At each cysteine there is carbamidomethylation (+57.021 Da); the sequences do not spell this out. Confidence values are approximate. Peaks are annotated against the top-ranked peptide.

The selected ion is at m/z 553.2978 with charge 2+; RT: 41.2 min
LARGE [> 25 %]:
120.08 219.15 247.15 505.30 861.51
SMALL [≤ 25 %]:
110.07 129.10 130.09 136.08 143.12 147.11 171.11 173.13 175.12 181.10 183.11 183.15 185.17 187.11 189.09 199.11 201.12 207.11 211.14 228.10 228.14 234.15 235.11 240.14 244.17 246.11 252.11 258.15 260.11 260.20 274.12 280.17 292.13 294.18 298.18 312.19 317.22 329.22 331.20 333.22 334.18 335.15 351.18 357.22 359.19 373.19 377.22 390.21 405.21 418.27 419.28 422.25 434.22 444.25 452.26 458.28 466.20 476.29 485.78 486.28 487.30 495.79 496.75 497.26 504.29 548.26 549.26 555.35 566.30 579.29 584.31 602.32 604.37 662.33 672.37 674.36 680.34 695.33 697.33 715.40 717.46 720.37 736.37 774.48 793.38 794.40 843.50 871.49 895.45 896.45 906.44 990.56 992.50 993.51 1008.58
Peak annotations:
120.08 → imm F
175.12 → y1
183.15 → a2
211.14 → b2
280.17 → int(PTV-H2O)
294.18 → b3-H2O
298.18 → int(PTV)
312.19 → b3
434.22 → y3
496.75 → y8^2
548.26 → y4
672.37 → b6
695.33 → y5
794.40 → y6
895.45 → y7
896.45 → y7+i
992.50 → y8
Likeliest peptide: IPTVFNVCR
Estimated probability: 99%
Alternatives: nothing close
PTMs: only the fixed ones
Precursor mass error: +5.5 ppm
Share of listed intensity explained: 25%
Bond coverage: 7 of 8
Observed mass: 1104.581 Da
Looks chimeric with: GGHVDLTMLGAM[+15.9949]QVSK/3 at m/z 553.95, with y1 147.11, y2 234.15, b3 252.11, y3 333.22, b4 351.18, b5 466.20, b6 579.29, b7 680.34, y7 736.37

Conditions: Digestion was done with trypsin. MS2 spectra: HCD, acquired on Q Exactive HF-X.